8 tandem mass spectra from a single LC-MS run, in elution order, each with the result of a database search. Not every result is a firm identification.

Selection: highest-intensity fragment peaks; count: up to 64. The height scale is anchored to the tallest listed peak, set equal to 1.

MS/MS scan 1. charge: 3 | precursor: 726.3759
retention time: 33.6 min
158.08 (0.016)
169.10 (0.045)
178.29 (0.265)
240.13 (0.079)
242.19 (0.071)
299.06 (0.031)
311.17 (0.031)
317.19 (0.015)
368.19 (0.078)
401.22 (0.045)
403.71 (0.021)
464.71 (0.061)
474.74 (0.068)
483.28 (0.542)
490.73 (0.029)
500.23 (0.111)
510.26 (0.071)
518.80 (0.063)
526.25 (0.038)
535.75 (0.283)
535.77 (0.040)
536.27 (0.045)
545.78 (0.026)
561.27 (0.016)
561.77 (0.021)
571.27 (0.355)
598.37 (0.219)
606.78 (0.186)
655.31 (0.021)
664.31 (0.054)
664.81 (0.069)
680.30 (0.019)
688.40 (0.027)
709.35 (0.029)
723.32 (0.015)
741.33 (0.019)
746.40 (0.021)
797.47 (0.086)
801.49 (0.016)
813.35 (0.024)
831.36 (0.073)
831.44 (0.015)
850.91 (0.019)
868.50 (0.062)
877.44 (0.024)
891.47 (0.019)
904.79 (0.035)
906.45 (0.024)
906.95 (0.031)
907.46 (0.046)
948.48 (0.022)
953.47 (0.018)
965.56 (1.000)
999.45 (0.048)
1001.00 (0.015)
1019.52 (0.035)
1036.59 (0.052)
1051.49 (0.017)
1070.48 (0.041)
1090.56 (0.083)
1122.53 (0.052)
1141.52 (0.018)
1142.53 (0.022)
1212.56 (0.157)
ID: no peptide assigned
Measured neutral mass: 2176.106 Da

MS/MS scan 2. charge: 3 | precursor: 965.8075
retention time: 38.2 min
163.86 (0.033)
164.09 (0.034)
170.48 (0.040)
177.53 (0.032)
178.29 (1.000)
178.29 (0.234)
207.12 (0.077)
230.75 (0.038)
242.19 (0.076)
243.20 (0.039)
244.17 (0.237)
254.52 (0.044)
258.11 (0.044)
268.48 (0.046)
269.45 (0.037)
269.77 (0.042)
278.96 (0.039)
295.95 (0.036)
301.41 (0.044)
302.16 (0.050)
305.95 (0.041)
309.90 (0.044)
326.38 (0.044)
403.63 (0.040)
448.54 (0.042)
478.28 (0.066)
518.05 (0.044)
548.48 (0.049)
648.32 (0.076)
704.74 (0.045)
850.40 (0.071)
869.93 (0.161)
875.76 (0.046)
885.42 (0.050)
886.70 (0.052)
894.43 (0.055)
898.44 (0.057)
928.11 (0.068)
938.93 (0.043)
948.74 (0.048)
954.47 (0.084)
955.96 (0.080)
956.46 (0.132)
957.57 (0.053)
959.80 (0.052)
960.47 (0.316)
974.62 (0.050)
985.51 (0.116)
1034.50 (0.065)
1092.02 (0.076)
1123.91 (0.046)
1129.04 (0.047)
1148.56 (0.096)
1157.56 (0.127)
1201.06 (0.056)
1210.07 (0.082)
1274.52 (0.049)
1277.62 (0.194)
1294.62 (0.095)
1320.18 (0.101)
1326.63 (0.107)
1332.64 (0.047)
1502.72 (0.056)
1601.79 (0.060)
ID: LTQEQLDNFRQEVHGN[+0.9840]GLSSYPHPK
Estimated probability: 90%
Other possibilities: none close
PTMs: deamidation on N16 | Intensity explained: 33% | Protein match: Pyruvate dehydrogenase E1 component (aceE, P0AFG9) | Measured neutral mass: 2894.401 Da
Identified fragments:
163.86 (0.033) ?
164.09 (0.034) ?
170.48 (0.040) ?
177.53 (0.032) ?
178.29 (1.000) ?
178.29 (0.234) ?
207.12 (0.077) ?
230.75 (0.038) ?
242.19 (0.076) ?
243.20 (0.039) ?
244.17 (0.237) y(2)
254.52 (0.044) ?
258.11 (0.044) ?
268.48 (0.046) ?
269.45 (0.037) ?
269.77 (0.042) ?
278.96 (0.039) ?
295.95 (0.036) ?
301.41 (0.044) ?
302.16 (0.050) ?
305.95 (0.041) ?
309.90 (0.044) ?
326.38 (0.044) ?
403.63 (0.040) ?
448.54 (0.042) ?
478.28 (0.066) y(4)
518.05 (0.044) ?
548.48 (0.049) ?
648.32 (0.076) ?
704.74 (0.045) ?
850.40 (0.071) ?
869.93 (0.161) b(14)++
875.76 (0.046) ?
885.42 (0.050) ?
886.70 (0.052) ?
894.43 (0.055) y(23)+++
898.44 (0.057) b(15)++
928.11 (0.068) y(24)+++
938.93 (0.043) ?
948.74 (0.048) ?
954.47 (0.084) ?
955.96 (0.080) b(16)++
956.46 (0.132) b(16)++ 13C
957.57 (0.053) ?
959.80 (0.052) precursor-H2O+++
960.47 (0.316) ?
974.62 (0.050) ?
985.51 (0.116) y(9)
1034.50 (0.065) y(18)++
1092.02 (0.076) y(19)++
1123.91 (0.046) ?
1129.04 (0.047) ?
1148.56 (0.096) y(20)++
1157.56 (0.127) y(11)
1201.06 (0.056) b(21)-NH3++
1210.07 (0.082) ?
1274.52 (0.049) ?
1277.62 (0.194) ?
1294.62 (0.095) y(12)
1320.18 (0.101) ?
1326.63 (0.107) b(23)++
1332.64 (0.047) y(23)-NH3++
1502.72 (0.056) b(12)
1601.79 (0.060) b(13)

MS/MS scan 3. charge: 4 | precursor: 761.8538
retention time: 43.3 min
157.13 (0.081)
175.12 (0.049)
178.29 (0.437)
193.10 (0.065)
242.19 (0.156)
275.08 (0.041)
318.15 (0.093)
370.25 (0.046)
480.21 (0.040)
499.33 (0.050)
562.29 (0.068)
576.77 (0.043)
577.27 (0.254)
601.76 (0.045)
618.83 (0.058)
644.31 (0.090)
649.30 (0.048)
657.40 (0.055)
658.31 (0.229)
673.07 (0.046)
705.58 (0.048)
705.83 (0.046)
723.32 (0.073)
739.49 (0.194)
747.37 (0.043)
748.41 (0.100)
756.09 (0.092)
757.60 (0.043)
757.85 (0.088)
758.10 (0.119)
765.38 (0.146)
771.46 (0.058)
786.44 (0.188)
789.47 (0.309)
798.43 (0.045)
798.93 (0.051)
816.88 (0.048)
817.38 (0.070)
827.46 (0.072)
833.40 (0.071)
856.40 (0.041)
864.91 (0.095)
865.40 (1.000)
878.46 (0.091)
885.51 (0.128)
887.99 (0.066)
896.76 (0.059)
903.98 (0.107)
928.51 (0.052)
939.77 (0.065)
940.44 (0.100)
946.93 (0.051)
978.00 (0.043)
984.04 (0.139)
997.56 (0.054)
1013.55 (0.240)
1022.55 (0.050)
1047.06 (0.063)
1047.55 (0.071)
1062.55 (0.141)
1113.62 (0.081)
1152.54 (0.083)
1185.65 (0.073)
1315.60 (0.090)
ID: SGKYDTIIC[+57.0215]NYPN[+0.9840]GDMVGHTGVM[+15.9949]EAAVK
Estimated probability: 15%
Other possibilities: SGKYDTIIC[+57.0215]NYPN[+0.9840]GDM[+15.9949]VGHTGVMEAAVK (15%)
The doubt is over which residue is modified.
Measured neutral mass: 3043.386 Da
Identified fragments under the best match:
157.13 (0.081) ?
175.12 (0.049) ?
178.29 (0.437) ?
193.10 (0.065) ?
242.19 (0.156) ?
275.08 (0.041) ?
318.15 (0.093) ?
370.25 (0.046) y(4)-H2O
480.21 (0.040) ?
499.33 (0.050) ?
562.29 (0.068) ?
576.77 (0.043) b(10)++
577.27 (0.254) y(17)+++
601.76 (0.045) ?
618.83 (0.058) ?
644.31 (0.090) ?
649.30 (0.048) b(11)-H2O++
657.40 (0.055) ?
658.31 (0.229) b(11)++
673.07 (0.046) ?
705.58 (0.048) ?
705.83 (0.046) ?
723.32 (0.073) ?
739.49 (0.194) ?
747.37 (0.043) b(7)-H2O
748.41 (0.100) ?
756.09 (0.092) ?
757.60 (0.043) precursor-NH3++++
757.85 (0.088) precursor-NH3++++ 13C
758.10 (0.119) precursor-NH3++++ 13C2
765.38 (0.146) b(7)
771.46 (0.058) ?
786.44 (0.188) ?
789.47 (0.309) ?
798.43 (0.045) ?
798.93 (0.051) ?
816.88 (0.048) y(16)++
817.38 (0.070) y(16)++ 13C
827.46 (0.072) ?
833.40 (0.071) y(17)-CH4SO++
856.40 (0.041) y(17)-H2O++
864.91 (0.095) ?
865.40 (1.000) y(17)++
878.46 (0.091) b(8)
885.51 (0.128) ?
887.99 (0.066) ?
896.76 (0.059) ?
903.98 (0.107) ?
928.51 (0.052) ?
939.77 (0.065) ?
940.44 (0.100) ?
946.93 (0.051) y(18)++
978.00 (0.043) ?
984.04 (0.139) ?
997.56 (0.054) ?
1013.55 (0.240) ?
1022.55 (0.050) ?
1047.06 (0.063) ?
1047.55 (0.071) ?
1062.55 (0.141) ?
1113.62 (0.081) ?
1152.54 (0.083) b(10)
1185.65 (0.073) ?
1315.60 (0.090) b(11)

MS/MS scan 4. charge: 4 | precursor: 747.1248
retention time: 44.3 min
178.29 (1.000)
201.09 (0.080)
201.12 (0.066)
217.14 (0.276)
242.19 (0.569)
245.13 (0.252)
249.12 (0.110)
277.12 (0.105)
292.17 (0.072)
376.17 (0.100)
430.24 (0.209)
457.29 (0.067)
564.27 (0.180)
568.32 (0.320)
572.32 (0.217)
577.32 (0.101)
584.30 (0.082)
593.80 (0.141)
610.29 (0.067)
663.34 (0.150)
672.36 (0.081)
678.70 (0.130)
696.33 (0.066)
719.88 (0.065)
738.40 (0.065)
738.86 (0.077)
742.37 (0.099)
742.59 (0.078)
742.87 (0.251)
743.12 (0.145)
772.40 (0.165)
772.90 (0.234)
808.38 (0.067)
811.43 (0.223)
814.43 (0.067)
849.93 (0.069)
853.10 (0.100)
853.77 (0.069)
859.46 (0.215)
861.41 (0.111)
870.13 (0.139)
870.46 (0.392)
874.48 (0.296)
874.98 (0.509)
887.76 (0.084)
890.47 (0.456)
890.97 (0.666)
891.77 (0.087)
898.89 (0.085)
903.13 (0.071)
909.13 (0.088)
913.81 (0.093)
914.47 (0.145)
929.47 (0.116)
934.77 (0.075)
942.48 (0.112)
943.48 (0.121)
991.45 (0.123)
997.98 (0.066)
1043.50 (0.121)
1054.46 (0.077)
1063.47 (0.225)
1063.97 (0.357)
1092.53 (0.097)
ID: AELDPDKTVMDNLAEGKQEVMVN[+0.9840]GKPR
Estimated probability: 90%
Other possibilities: none close
PTMs: deamidation on N23 | Intensity explained: 14% | Protein match: ATP-binding protein Uup (uup, P43672) | Measured neutral mass: 2984.470 Da
Identified fragments:
178.29 (1.000) ?
201.09 (0.080) b(2)
201.12 (0.066) ?
217.14 (0.276) ?
242.19 (0.569) ?
245.13 (0.252) ?
249.12 (0.110) ?
277.12 (0.105) ?
292.17 (0.072) ?
376.17 (0.100) ?
430.24 (0.209) ?
457.29 (0.067) y(4)
564.27 (0.180) ?
568.32 (0.320) ?
572.32 (0.217) y(5)
577.32 (0.101) ?
584.30 (0.082) ?
593.80 (0.141) ?
610.29 (0.067) ?
663.34 (0.150) ?
672.36 (0.081) y(12)++
678.70 (0.130) ?
696.33 (0.066) ?
719.88 (0.065) ?
738.40 (0.065) ?
738.86 (0.077) ?
742.37 (0.099) ?
742.59 (0.078) ?
742.87 (0.251) precursor-NH3++++
743.12 (0.145) precursor-NH3++++ 13C
772.40 (0.165) y(14)++
772.90 (0.234) y(14)++ 13C
808.38 (0.067) ?
811.43 (0.223) ?
814.43 (0.067) ?
849.93 (0.069) ?
853.10 (0.100) y(23)+++
853.77 (0.069) ?
859.46 (0.215) ?
861.41 (0.111) ?
870.13 (0.139) ?
870.46 (0.392) ?
874.48 (0.296) ?
874.98 (0.509) ?
887.76 (0.084) ?
890.47 (0.456) ?
890.97 (0.666) ?
891.77 (0.087) ?
898.89 (0.085) ?
903.13 (0.071) ?
909.13 (0.088) ?
913.81 (0.093) ?
914.47 (0.145) ?
929.47 (0.116) ?
934.77 (0.075) ?
942.48 (0.112) ?
943.48 (0.121) y(17)++
991.45 (0.123) ?
997.98 (0.066) ?
1043.50 (0.121) ?
1054.46 (0.077) ?
1063.47 (0.225) ?
1063.97 (0.357) ?
1092.53 (0.097) b(20)++

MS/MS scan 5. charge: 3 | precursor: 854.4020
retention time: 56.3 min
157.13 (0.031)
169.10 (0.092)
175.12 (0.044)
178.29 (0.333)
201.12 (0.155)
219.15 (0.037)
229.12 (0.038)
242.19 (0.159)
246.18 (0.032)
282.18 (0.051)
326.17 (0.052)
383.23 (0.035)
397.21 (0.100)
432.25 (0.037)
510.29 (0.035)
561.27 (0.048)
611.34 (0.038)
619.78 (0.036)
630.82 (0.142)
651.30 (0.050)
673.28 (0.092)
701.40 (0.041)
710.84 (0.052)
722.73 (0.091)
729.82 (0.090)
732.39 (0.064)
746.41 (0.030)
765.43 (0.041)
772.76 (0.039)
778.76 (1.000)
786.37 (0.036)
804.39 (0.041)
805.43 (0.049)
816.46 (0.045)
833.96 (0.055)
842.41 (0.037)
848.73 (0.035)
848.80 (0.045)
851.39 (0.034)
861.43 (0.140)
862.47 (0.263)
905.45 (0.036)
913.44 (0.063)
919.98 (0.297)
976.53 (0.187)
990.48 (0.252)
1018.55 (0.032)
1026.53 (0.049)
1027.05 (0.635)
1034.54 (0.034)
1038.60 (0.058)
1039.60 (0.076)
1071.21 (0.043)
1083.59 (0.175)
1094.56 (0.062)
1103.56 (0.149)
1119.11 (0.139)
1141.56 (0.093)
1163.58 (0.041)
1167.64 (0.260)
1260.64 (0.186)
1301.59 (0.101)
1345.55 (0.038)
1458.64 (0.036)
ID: not identified
Measured neutral mass: 2560.184 Da

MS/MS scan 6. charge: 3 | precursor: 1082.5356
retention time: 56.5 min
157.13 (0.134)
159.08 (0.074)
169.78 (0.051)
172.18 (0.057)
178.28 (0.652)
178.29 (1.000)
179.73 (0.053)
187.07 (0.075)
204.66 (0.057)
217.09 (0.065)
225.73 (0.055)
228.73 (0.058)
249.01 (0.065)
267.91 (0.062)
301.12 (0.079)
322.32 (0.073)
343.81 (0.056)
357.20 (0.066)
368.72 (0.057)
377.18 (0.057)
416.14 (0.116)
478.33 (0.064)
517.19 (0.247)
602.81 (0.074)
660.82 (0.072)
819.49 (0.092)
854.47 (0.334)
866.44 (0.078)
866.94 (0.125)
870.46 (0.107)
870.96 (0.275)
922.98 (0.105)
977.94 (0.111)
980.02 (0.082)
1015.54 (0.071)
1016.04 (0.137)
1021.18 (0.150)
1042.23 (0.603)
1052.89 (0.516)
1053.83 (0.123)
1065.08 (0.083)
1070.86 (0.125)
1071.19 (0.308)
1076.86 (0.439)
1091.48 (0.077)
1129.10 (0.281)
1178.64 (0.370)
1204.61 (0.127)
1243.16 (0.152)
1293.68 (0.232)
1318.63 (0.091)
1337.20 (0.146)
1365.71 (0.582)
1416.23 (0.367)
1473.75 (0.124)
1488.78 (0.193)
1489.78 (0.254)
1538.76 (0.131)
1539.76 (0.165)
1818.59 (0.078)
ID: DANDTGSTEVQVALLTAQINHLQ[+0.9840]GHFAEHK
Estimated probability: 60%
Other possibilities: DANDTGSTEVQVALLTAQIN[+0.9840]HLQGHFAEHK (15%)
The doubt is over which residue is modified.
Measured neutral mass: 3244.585 Da
Identified fragments under the best match:
157.13 (0.134) ?
159.08 (0.074) a(2)
169.78 (0.051) ?
172.18 (0.057) ?
178.28 (0.652) ?
178.29 (1.000) ?
179.73 (0.053) ?
187.07 (0.075) b(2)
204.66 (0.057) ?
217.09 (0.065) ?
225.73 (0.055) ?
228.73 (0.058) ?
249.01 (0.065) ?
267.91 (0.062) ?
301.12 (0.079) b(3)
322.32 (0.073) ?
343.81 (0.056) ?
357.20 (0.066) ?
368.72 (0.057) ?
377.18 (0.057) ?
416.14 (0.116) b(4)
478.33 (0.064) ?
517.19 (0.247) b(5)
602.81 (0.074) ?
660.82 (0.072) ?
819.49 (0.092) ?
854.47 (0.334) ?
866.44 (0.078) y(15)++
866.94 (0.125) y(15)++ 13C
870.46 (0.107) ?
870.96 (0.275) ?
922.98 (0.105) y(16)++
977.94 (0.111) ?
980.02 (0.082) ?
1015.54 (0.071) ?
1016.04 (0.137) ?
1021.18 (0.150) ?
1042.23 (0.603) ?
1052.89 (0.516) ?
1053.83 (0.123) ?
1065.08 (0.083) ?
1070.86 (0.125) ?
1071.19 (0.308) ?
1076.86 (0.439) precursor-NH3+++
1091.48 (0.077) ?
1129.10 (0.281) ?
1178.64 (0.370) ?
1204.61 (0.127) ?
1243.16 (0.152) ?
1293.68 (0.232) ?
1318.63 (0.091) y(11)
1337.20 (0.146) ?
1365.71 (0.582) ?
1416.23 (0.367) ?
1473.75 (0.124) ?
1488.78 (0.193) ?
1489.78 (0.254) ?
1538.76 (0.131) ?
1539.76 (0.165) ?
1818.59 (0.078) ?

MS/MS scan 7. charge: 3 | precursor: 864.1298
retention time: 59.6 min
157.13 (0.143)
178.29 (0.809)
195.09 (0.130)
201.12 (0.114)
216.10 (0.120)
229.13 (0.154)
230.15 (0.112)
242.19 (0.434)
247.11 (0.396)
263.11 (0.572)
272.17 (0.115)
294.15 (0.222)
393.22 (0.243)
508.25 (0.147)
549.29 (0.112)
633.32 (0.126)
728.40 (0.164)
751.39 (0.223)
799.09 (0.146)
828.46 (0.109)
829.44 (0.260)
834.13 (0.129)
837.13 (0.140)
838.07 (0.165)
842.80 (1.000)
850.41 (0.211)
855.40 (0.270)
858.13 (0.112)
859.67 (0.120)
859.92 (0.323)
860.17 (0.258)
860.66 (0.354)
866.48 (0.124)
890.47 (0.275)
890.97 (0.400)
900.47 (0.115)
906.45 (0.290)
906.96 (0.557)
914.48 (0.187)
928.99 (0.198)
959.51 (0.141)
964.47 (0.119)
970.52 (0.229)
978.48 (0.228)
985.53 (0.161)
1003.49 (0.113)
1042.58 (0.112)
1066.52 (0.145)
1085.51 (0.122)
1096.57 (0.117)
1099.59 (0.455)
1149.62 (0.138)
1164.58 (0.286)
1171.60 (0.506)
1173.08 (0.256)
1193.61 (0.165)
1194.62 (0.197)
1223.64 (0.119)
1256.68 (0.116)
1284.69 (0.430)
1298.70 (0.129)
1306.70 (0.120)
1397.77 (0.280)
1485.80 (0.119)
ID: not identified
Measured neutral mass: 2589.368 Da

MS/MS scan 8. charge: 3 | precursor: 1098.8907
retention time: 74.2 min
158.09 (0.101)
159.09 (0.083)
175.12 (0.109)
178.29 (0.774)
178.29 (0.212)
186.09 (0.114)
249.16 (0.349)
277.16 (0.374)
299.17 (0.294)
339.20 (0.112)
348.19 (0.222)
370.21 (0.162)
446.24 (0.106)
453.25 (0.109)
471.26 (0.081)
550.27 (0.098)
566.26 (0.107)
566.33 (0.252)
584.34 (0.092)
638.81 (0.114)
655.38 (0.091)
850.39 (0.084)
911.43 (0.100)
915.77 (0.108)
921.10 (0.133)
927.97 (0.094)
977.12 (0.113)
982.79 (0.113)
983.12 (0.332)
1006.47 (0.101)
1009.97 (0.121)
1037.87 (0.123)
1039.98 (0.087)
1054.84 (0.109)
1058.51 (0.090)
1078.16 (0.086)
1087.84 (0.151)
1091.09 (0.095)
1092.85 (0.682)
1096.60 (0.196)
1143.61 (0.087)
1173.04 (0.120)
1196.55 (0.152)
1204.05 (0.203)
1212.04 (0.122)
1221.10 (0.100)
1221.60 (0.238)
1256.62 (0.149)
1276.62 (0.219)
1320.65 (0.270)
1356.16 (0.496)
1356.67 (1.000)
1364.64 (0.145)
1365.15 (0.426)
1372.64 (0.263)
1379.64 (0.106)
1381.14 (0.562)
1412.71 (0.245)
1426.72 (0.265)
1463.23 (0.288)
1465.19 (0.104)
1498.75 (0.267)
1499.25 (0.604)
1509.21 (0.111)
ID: unidentified
Measured neutral mass: 3293.650 Da

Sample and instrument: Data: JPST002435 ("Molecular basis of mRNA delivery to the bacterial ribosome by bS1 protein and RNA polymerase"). Organism: Escherichia coli. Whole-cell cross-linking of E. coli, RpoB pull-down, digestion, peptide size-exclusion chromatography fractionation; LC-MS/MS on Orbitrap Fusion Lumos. The sample: fraction: peptide SEC fraction 7. Protein digestion was performed with trypsin. Instrument and fragmentation method: Orbitrap Fusion Lumos, HCD.